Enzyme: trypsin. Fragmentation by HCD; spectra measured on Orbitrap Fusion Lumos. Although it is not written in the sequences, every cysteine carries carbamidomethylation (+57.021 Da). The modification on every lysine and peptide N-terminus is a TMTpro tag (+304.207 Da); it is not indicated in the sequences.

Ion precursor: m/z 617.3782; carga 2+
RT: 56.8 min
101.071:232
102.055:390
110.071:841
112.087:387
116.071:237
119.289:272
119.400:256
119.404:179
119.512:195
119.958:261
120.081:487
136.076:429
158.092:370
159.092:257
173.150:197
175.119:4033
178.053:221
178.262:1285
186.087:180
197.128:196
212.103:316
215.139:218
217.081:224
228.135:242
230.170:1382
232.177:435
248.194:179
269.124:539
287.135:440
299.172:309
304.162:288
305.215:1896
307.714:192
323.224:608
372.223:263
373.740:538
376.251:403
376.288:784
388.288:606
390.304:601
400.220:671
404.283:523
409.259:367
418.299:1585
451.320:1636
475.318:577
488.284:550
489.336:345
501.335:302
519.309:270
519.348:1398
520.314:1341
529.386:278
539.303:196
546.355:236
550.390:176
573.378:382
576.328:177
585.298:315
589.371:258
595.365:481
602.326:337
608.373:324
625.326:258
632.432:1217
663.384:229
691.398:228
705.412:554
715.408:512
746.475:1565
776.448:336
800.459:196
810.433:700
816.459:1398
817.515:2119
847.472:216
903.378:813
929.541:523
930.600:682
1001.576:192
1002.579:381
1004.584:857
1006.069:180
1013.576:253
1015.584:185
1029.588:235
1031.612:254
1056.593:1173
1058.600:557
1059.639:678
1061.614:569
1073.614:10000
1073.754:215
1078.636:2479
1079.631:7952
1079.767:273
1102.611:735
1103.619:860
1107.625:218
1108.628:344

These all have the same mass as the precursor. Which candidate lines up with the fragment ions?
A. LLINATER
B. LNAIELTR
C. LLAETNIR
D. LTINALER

D = LTINALER. The b and y ions that match come to 6 for A, 4 for B, 4 for C and 13 for D.

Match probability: 0.99
Peak assignments: y1 175.119 | y2 304.162 | y4 488.284 | y5 602.326 | y6 715.408 | y7 816.459 | b1 418.299 | b2 519.348 | b3 632.432 | b4 746.475 | b5 817.515 | b6 930.600 | b7 1059.639 | y1-NH3 158.092 | y2-NH3 287.135 | y3-NH3 400.220 | y5-NH3 585.298 | b2-H2O 501.335 | a1 390.304 | precursor-H2O²⁺ 608.373 | int. INA 299.172 | E immonium 102.055 | R-NH3 immonium 112.087 | intact tag 305.215